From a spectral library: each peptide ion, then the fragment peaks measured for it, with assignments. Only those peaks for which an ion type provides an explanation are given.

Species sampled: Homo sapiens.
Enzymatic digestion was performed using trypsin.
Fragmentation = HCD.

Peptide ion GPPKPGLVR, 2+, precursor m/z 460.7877
#1 127.087|45 [a2+]
#2 155.081|31 [b2+]
#3 175.119|9 [y1+]
#4 226.155|15 [internal PK]
#5 234.124|2 [b3-H2O+]
#6 252.134|6 [b3+]
#7 268.165|2 [internal PGL]
#8 323.207|5 [internal PPK]
#9 380.230|2 [b4+]
#10 383.750|2 [y7++]
#11 432.276|11 [y8++]
#12 444.294|2 [y4+]
#13 452.273|1 [parent-NH3++]
#14 524.320|4 [y5-NH3+]
#15 541.346|67 [y5+]
#16 669.440|12 [y6+]
#17 746.457|1 [b8+]
#18 749.466|3 [y7-NH3+]
#19 766.492|100 [y7+]
Posterior probability: 99%

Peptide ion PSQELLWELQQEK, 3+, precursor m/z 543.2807
#1 129.102|7 [y1-H2O+]
#2 130.086|6 [y1-NH3+]
#3 147.113|11 [y1+]
#4 159.091|100 [immonium W]
#5 185.092|5 [b2+]
#6 240.097|11 [internal QE-H2O]
#7 242.149|6 [internal LQ]
#8 257.123|4 [internal QQ]
#9 258.107|12 [internal QE]
#10 258.144|7 [y2-H2O+]
#11 276.154|7 [y2+]
#12 295.139|17 [b3-H2O+]
#13 300.170|5 [internal LW]
#14 313.150|24 [b3+]
#15 316.129|12 [internal WE]
#16 353.181|9 [internal QEL-H2O]
#17 370.208|5 [internal LQQ]
#18 371.191|11 [internal QEL]
#19 386.205|13 [y3-H2O+]
#20 387.186|20 [y3-NH3+]
#21 404.213|12 [y3+]
#22 414.199|5 [a4+]
#23 424.184|8 [b4-H2O+]
#24 442.192|38 [b4+]
#25 458.225|4 [internal SQEL]
#26 472.231|6 [y7-NH3++]
#27 499.250|6 [internal ELQQ]
#28 514.260|13 [y4-H2O+]
#29 515.245|26 [y4-NH3+]
#30 527.282|15 [a5+]
#31 532.270|14 [y4+]
#32 555.276|35 [b5+]
#33 640.365|13 [a6+]
#34 645.354|54 [y5+]
#35 650.344|8 [b6-H2O+]
#36 651.337|7 [b6-NH3+]
#37 668.359|22 [b6+]
#38 756.386|16 [y6-H2O+]
#39 774.397|41 [y6+]
#40 854.441|5 [b7+]
#41 960.476|15 [y7+]
Posterior probability: 99%